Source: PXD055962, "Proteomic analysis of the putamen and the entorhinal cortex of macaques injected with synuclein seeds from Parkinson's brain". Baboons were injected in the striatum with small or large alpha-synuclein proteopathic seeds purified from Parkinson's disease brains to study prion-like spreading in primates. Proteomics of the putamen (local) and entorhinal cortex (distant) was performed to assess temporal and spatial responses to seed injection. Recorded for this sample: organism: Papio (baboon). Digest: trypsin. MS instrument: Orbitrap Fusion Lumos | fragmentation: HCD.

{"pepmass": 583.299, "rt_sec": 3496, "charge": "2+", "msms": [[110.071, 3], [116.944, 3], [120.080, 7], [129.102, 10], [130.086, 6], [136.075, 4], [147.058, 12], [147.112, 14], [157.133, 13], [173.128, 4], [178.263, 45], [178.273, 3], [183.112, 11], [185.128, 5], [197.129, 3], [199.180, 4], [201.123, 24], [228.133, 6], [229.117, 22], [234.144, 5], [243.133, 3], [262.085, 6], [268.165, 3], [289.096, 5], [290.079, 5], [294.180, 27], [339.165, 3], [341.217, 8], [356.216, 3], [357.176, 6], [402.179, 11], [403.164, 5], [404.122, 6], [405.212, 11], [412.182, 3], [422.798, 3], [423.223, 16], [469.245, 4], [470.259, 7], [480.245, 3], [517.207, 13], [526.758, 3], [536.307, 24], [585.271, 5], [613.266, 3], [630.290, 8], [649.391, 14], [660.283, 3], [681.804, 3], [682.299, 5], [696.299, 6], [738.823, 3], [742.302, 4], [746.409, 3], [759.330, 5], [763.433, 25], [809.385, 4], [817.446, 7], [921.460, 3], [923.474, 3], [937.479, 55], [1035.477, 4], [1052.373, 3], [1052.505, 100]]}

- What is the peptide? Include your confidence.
  IDC(pam)NLLEFK
Assignment confidence: high
Lower-ranked matches: none

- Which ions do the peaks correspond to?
  120.080 (immonium F); 129.102 (y1-H2O); 130.086 (y1-NH3); 147.112 (y1); 201.123 (a2); 228.133 (internal NL); 229.117 (b2); 243.133 (internal LE); 262.085 (internal DC(pam)-CO); 289.096 (internal C(pam)N); 290.079 (internal DC(pam)); 294.180 (y2); 341.217 (internal NLL); 356.216 (internal LLE); 402.179 (internal C(pam)NL); 403.164 (b3); 404.122 (internal DC(pam)N); 405.212 (y3-H2O); 423.223 (y3); 469.245 (y7^2); 470.259 (internal NLLE); 517.207 (b4); 526.758 (y8^2); 536.307 (y4); 613.266 (b5-NH3); 630.290 (b5); 649.391 (y5); 746.409 (y6-NH3); 763.433 (y6); 937.479 (y7); 1035.477 (y8-NH3); 1052.505 (y8)